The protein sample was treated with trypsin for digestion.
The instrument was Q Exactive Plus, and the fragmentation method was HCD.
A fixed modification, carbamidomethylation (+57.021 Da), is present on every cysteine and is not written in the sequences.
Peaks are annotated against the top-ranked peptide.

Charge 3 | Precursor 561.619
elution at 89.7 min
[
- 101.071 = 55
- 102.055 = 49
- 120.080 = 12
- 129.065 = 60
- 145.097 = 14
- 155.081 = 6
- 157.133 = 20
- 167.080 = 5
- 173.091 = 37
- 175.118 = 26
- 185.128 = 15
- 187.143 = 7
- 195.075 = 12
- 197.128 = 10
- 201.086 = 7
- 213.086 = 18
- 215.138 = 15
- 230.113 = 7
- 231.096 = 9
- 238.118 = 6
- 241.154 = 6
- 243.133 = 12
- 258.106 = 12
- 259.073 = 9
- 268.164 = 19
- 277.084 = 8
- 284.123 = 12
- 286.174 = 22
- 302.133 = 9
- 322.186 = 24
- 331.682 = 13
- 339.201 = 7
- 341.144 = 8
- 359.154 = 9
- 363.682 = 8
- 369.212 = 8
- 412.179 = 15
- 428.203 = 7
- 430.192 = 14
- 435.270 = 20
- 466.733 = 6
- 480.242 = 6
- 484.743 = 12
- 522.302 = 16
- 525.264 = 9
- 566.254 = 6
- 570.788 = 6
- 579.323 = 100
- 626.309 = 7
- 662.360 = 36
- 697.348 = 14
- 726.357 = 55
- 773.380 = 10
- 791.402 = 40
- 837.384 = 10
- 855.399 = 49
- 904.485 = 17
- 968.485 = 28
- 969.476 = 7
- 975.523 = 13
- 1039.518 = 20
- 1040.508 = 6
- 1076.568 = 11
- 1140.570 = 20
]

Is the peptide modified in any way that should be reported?
Yes; oxidation on M11.

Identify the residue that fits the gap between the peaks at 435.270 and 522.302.
Between the peaks lies a gap of 87.032, matching serine (S), for which the residue mass is 87.032.

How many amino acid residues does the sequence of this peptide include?
The peptide has 16 residues.

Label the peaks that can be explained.
175.118 is y1 | 322.186 is y2 | 435.270 is y3 | 522.302 is y4 | 579.323 is y5 | 726.357 is y6 | 363.682 is y6²⁺ | 855.399 is y7 | 428.203 is y7²⁺ | 968.485 is y8 | 484.743 is y8²⁺ | 1039.518 is y9 | 1140.570 is y10 | 570.788 is y10²⁺ | 129.065 is b2 | 258.106 is b3 | 359.154 is b4 | 430.192 is b5 | 662.360 is y6-CH4SO | 331.682 is y6-CH4SO²⁺ | 791.402 is y7-CH4SO | 837.384 is y7-H2O | 904.485 is y8-CH4SO | 975.523 is y9-CH4SO | 1076.568 is y10-CH4SO | 341.144 is b4-H2O | 412.179 is b5-H2O | 525.264 is b6-H2O | 626.309 is b7-H2O | 697.348 is b8-H2O | 101.071 is a2 | 230.113 is a3 | 145.097 is internal TA-CO | 155.081 is internal TA-H2O | 157.133 is internal AL-CO | 173.091 is internal TA | 185.128 is internal AL | 187.143 is internal LT-CO | 197.128 is internal LT-H2O | 201.086 is internal AE | 213.086 is internal ET-H2O | 215.138 is internal LT | 231.096 is internal ET | 243.133 is internal LE | 259.073 is internal EM(ox)-H2O | 268.164 is internal TAL-H2O | 277.084 is internal EM(ox) | 284.123 is internal AET-H2O | 286.174 is internal TAL | 302.133 is internal AET | 102.055 is Imm-E | 120.080 is Imm-F

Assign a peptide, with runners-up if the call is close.
GAETALTALEM(ox)GSLFR (confidence 99%)

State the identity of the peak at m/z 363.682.
The ion y6²⁺ gives the peak at m/z 363.682; it corresponds to the last 6 residues (MGSLFR), charge 2+.

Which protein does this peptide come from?
6,7-dimethyl-8-ribityllumazine synthase (AXG93_3042s1060, A0A176VSP5), residues 207 to 222.